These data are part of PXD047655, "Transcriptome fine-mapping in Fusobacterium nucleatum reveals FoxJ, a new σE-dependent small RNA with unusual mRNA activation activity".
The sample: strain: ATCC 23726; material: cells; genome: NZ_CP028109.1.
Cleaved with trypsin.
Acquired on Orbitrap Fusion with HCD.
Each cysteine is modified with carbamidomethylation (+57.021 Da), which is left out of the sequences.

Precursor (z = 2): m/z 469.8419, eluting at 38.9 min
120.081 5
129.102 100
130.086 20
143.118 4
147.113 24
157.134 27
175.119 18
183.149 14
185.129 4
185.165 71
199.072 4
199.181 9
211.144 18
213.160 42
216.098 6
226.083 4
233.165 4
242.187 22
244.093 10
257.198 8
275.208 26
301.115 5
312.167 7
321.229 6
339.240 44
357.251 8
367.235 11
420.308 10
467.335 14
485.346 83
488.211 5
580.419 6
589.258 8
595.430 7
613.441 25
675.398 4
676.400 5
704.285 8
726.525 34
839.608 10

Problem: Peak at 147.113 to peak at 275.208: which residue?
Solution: Observed difference: 128.095. Matching residue: lysine (K). Residue mass: 128.095.

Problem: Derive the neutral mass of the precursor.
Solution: Using (m/z − 1.00728) × 2, the mass is 937.669 Da.

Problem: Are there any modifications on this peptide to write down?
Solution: No, none.

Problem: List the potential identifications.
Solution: VLLKPIKK (prob. 99%)

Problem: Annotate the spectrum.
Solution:
129.102: y1-H2O
130.086: y1-NH3
147.113: y1
183.149: internal PI-CO
185.165: a2
211.144: internal PI
213.160: b2
242.187: internal LK
257.198: y2-H2O
275.208: y2
339.240: internal LKP
420.308: y7²⁺
467.335: y4-H2O
485.346: y4
613.441: y5
726.525: y6
839.608: y7

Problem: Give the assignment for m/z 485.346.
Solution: m/z 485.346 is assigned as y4, that is, the last 4 residues (PIKK), charge 1+.

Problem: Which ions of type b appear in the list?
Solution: b2.